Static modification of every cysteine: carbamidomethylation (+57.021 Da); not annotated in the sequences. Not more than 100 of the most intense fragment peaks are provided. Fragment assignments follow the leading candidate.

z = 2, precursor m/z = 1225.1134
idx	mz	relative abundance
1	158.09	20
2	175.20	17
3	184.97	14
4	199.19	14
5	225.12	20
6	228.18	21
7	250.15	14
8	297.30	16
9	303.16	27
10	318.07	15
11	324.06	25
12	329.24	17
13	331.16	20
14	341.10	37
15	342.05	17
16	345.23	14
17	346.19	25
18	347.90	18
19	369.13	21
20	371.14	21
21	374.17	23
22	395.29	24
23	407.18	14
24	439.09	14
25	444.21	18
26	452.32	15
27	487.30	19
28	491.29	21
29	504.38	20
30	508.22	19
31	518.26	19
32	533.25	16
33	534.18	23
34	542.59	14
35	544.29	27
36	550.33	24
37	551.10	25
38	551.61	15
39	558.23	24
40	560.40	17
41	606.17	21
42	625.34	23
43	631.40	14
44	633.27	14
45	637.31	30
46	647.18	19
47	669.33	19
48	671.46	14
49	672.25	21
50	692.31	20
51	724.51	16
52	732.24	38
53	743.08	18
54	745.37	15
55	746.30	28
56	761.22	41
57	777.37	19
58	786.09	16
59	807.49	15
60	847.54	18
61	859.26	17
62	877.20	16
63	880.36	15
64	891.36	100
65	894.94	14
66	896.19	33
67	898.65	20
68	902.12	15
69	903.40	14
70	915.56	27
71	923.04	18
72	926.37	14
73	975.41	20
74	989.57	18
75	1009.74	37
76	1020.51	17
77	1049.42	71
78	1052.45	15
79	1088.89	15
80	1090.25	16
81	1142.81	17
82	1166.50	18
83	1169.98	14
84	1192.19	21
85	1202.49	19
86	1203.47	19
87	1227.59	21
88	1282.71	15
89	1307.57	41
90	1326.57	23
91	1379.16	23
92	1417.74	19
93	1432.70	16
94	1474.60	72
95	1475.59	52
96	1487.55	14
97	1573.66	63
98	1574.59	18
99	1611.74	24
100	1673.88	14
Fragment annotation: 175.20 -> y1; 303.16 -> y3; 374.17 -> y4; 487.30 -> y5; 544.29 -> y6; 891.36 -> y8; 1202.49 -> y11; 1417.74 -> y14; 1474.60 -> y15; 1573.66 -> y16; 341.10 -> b3; 777.37 -> b6; 975.41 -> b8; 324.06 -> b3-NH3; 647.18 -> b5-NH3; 1326.57 -> b13-H2O; 199.19 -> a2; 1475.59 -> y15 isotope; 1574.59 -> y16 isotope
Top hit: LINYCLVVGGTGPVDEW[Dioxidation]GIAGAR
Confidence: 90%
Mods: dioxidation on W17
Formula: C108H169N29O34S
Precursor mass error: +0.6 ppm
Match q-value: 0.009
From protein: Phycobilisome protein (Tery_0983, Q117G1)
Position in protein: 90-112
Taxon: Trichodesmium erythraeum
Measured neutral mass: 2448.212 Da
Order taken from the database: L1-N3, Y4-L6, G10-G12, P13-D15, E16-W17, G21-A22

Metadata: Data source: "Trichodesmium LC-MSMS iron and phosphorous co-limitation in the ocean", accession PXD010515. Species: Trichodesmium erythraeum IMS101. Cleavage enzyme: trypsin. Measurements were performed with Orbitrap Fusion as the instrument. Fragment masses are of low resolution, good to about 0.5 m/z.